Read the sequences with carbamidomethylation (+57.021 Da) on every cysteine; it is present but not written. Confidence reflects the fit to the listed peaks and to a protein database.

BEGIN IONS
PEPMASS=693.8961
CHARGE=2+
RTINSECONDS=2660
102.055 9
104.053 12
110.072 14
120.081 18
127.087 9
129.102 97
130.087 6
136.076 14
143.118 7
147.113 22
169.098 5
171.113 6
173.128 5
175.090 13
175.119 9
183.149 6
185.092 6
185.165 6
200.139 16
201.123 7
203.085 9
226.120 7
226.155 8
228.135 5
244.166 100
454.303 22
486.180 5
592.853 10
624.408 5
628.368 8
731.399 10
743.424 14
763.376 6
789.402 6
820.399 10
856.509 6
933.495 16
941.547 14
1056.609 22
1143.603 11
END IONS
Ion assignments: 104.053 -> Imm-M, 120.081 -> Imm-F, 129.102 -> y1-H2O, 130.087 -> y1-NH3, 143.118 -> internal LG-CO, 147.113 -> y1, 171.113 -> internal LG, 175.090 -> a2, 200.139 -> internal AK, 203.085 -> b2, 226.155 -> y2-H2O, 244.166 -> y2, 454.303 -> y4, 592.853 -> y11^2, 624.408 -> y6, 628.368 -> y12^2, 763.376 -> b7, 820.399 -> b8, 933.495 -> b9, 1056.609 -> y10, 1143.603 -> b11
Top hit: MAKN(deam)GFLGIPIPK
Confidence in the match: 0.95
Modified residues: deamidation on N4
Elemental formula: C65H107N15O16S
Monoisotopic mass: 1385.7741 Da
Mass error: +2.6 ppm
Bonds covered: 8 of 12
Protein's organism: Anaerostipes caccae
Neutral mass: 1385.778 Da
Order not shown by the fragments: N4-L7, P10-I11

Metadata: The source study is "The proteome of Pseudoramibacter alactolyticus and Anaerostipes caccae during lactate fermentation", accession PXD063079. Organisms in this study: Anaerostipes caccae and Pseudoramibacter alactolyticus. Experimental condition: material: cells; time: mid-exponential phase. Enzyme used for proteolysis: trypsin. Note that the data were acquired on Q Exactive with HCD fragmentation.